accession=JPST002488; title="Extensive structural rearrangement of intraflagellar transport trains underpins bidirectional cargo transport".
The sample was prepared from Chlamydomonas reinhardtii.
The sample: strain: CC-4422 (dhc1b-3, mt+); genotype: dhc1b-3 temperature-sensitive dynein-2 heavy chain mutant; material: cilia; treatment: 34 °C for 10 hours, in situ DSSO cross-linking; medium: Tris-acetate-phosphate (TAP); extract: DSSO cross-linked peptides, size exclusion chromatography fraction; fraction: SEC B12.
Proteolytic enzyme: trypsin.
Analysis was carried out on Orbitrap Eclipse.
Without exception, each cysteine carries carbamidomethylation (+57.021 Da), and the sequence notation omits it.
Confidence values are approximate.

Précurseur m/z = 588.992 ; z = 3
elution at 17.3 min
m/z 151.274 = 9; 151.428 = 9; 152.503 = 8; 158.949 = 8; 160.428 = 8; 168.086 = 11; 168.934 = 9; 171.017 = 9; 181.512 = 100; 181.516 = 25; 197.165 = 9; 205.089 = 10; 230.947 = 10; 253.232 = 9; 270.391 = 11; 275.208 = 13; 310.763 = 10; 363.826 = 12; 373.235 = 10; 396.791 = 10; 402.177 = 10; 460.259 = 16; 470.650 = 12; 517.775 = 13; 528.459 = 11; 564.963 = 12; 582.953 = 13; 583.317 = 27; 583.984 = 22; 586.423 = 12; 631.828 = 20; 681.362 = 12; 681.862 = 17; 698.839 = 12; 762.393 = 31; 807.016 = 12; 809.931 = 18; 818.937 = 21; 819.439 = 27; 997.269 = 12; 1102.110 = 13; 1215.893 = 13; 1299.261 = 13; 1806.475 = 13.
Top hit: KLNAQVHQDVEVEKK
Assignment confidence: 99%
PTMs: none | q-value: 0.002 | Protein's organism: Chlamydomonas reinhardtii | Measured neutral mass: 1763.954 Da
Ions assigned: 762.393: y13++, 819.439: y14++ isotope, 583.317: precursor-NH3+++, 818.937: y14++, 631.828: b11++, 809.931: b14++, 681.862: b12++ isotope, 460.259: b8++, 517.775: b9++, 275.208: y2, 681.362: b12++